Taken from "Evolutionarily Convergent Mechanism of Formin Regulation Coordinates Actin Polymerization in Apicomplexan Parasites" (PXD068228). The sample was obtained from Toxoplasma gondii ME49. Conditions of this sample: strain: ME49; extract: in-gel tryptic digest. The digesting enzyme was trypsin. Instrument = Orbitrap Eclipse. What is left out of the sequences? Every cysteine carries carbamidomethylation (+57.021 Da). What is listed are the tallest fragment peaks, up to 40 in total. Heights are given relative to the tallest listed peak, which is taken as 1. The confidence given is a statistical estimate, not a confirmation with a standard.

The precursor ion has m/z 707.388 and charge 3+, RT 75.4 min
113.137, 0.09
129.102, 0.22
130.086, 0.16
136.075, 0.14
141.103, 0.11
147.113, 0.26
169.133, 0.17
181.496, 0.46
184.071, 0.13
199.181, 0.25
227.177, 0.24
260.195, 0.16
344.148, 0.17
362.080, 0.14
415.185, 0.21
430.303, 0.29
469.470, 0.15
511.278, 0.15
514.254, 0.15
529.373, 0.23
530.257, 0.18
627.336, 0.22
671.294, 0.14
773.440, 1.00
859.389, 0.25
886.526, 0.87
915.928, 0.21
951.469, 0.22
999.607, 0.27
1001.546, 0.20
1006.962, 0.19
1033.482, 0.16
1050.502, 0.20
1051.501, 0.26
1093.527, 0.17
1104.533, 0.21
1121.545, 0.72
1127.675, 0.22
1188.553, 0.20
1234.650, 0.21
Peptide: KSSVTTTSNSGALLDEVAVLK
P(correct): 90%
Mods: none
Molecular formula: C90H158N24O34
Explained intensity: 61%
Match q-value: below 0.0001
Protein's organism: Toxoplasma gondii
Stretches of unproven order: K1-S10, D15-E16, A18-V19
Peak identities:
y1: 147.113
y2: 260.195
y4: 430.303
y5: 529.373
y7: 773.440
y8: 886.526
y9: 999.607
y11: 1127.675
b11: 1050.502
b12: 1121.545
y1-H2O: 129.102
y1-NH3: 130.086
b11-NH3: 1033.482
b12-NH3: 1104.533
LL-CO internal: 199.181
LL internal: 227.177
DEV internal: 344.148
DEVA internal: 415.185
b11 13C: 1051.501